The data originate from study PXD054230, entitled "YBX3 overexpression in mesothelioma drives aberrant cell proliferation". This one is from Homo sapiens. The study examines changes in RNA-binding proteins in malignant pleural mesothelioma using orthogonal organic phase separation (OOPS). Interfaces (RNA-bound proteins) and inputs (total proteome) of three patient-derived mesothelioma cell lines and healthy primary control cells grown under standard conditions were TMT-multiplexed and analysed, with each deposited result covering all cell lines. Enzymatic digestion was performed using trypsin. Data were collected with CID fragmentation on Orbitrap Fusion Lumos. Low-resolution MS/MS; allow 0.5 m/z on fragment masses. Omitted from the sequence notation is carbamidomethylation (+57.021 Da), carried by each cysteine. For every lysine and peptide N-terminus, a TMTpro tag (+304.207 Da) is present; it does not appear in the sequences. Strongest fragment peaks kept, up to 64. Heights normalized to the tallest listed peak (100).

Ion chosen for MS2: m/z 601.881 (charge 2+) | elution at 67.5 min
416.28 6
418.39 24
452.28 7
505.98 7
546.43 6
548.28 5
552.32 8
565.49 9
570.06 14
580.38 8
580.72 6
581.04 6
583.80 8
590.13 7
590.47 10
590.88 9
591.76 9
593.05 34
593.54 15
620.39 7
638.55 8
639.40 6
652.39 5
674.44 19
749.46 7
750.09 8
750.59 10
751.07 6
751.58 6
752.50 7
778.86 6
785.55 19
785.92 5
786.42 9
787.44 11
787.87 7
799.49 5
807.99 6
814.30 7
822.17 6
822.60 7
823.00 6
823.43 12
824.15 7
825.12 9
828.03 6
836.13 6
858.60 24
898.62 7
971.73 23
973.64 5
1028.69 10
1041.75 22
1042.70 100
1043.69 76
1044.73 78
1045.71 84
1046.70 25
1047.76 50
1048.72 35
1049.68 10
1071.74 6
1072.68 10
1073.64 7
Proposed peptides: {"LQQLALGR": 0.90}
Intensity explained: 18%
Bond coverage: 7 of 7
Residues whose order the peaks leave open: none
Ions assigned:
- 416.28: y4
- 418.39: b1
- 546.43: b2
- 593.05: precursor-H2O²⁺
- 674.44: b3
- 785.55: y7
- 787.44: b4
- 858.60: b5
- 971.73: b6
- 1028.69: b7